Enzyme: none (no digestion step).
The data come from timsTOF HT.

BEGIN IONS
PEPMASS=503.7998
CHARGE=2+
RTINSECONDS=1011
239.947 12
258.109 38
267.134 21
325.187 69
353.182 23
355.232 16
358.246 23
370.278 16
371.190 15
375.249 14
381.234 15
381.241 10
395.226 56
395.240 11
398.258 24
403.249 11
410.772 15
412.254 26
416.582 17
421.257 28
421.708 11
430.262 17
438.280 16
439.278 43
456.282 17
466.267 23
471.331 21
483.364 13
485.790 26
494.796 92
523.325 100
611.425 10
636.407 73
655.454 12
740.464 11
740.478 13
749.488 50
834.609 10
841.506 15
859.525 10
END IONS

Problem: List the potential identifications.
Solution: EGALLKKTF
Conf.: high, 99%

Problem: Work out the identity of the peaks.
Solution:
y2: 267.13
y3: 395.23
y4: 523.33
y5: 636.41
y6: 749.49
y6++: 375.25
y7++: 410.77
y8++: 439.28
b3: 258.11
b4: 371.19
b7: 740.46
b8: 841.51
b8++: 421.26
y8-H2O: 859.53
b4-H2O: 353.18
b5-H2O: 466.27
b8-H2O++: 412.25
precursor-H2O++: 494.80
internal GALL: 355.23
internal KKT: 358.25
internal LKK: 370.28
internal LKKT: 471.33
internal LLKK: 483.36

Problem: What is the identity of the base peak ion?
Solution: What appears at m/z 523.325 is y4, namely the last 4 residues (KKTF), charge 1+.

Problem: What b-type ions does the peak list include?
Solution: b3, b4, b7 and b8.